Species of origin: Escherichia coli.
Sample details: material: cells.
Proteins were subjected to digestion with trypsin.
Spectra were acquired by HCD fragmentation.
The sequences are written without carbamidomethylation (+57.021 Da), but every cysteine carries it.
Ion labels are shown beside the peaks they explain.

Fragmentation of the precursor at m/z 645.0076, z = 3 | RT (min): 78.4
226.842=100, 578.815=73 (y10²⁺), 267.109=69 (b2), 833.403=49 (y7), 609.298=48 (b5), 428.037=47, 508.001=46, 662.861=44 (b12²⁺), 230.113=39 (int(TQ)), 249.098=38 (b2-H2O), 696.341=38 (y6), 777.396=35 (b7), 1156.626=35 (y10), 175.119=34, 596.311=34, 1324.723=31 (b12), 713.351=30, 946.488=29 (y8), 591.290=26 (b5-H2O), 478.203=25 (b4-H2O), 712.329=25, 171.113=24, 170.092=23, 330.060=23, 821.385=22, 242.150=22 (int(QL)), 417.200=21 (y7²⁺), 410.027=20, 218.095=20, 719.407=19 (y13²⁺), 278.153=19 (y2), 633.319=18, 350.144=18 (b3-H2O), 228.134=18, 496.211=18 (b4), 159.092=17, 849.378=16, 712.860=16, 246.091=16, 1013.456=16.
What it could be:
- EHTQLPAPLLHSTVMMK, 99%
Chemical formula: C85H141N23O24S2
Monoisotopic mass: 1931.9961 Da
Precursor mass error: +2.5 ppm
Share of listed intensity explained: 55%
Protein: Intermembrane phospholipid transport system ATP-binding protein MlaF (mlaF, P63388)
Taxon: Escherichia coli
Measured neutral mass: 1932.001 Da
Residues whose order the peaks leave open: E1-H2, T3-Q4, P6-A7, P8-L9, T13-M15, M16-K17